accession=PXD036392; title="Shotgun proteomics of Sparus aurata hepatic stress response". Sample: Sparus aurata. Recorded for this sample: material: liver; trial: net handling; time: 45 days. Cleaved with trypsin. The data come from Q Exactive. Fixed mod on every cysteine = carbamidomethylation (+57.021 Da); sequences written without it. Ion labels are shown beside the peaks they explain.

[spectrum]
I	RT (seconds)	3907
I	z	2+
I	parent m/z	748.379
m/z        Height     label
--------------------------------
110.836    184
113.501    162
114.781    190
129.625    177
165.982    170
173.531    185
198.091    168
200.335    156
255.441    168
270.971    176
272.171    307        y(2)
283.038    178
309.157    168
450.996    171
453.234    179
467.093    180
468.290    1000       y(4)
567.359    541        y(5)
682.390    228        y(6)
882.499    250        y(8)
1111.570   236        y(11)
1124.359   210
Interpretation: VGGGGGGGDSLDVPVPR [good, 90%]
Mods: none
Molecular formula: C62H102N20O23
Monoisotopic mass: 1494.7427 Da
Share of listed intensity explained: 48%
Backbone bonds with an ion: 6 of 16
Protein match: Far upstream element (FUSE) binding protein 1 (FUBP1, A0A671VBB2)
Protein positions: 286-302
Protein's organism: Sparus aurata